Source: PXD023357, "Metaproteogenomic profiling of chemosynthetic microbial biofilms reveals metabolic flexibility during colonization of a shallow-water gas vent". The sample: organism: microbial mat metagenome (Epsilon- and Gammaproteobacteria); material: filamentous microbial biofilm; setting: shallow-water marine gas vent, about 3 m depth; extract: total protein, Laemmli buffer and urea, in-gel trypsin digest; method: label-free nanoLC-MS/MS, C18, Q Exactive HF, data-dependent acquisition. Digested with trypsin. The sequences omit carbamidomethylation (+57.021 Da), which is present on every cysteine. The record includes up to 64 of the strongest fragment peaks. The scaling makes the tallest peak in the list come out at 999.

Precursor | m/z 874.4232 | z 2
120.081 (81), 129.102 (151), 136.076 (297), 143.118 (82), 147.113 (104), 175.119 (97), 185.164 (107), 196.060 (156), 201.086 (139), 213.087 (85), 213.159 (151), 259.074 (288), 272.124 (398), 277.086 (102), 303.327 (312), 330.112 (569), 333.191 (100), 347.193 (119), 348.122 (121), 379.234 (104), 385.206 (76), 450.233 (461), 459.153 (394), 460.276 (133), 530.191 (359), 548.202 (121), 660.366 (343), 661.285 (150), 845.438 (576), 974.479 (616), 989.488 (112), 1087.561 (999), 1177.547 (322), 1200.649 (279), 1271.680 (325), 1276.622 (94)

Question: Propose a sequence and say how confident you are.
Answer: EM[+15.9949]AEAIIEGQAELAEK (0.99)

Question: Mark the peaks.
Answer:
129.102  y(1)-H2O
147.113  y(1)
201.086  internal AE
213.087  b(2)-CH4SO
259.074  b(2)-H2O
272.124  internal AEA
277.086  b(2)
330.112  b(3)-H2O
347.193  y(3)
348.122  b(3)
385.206  internal AEAI
459.153  b(4)-H2O
460.276  y(4)
530.191  b(5)-H2O
548.202  b(5)
661.285  b(6)
845.438  y(8)
974.479  y(9)
1087.561  y(10)
1200.649  y(11)
1271.680  y(12)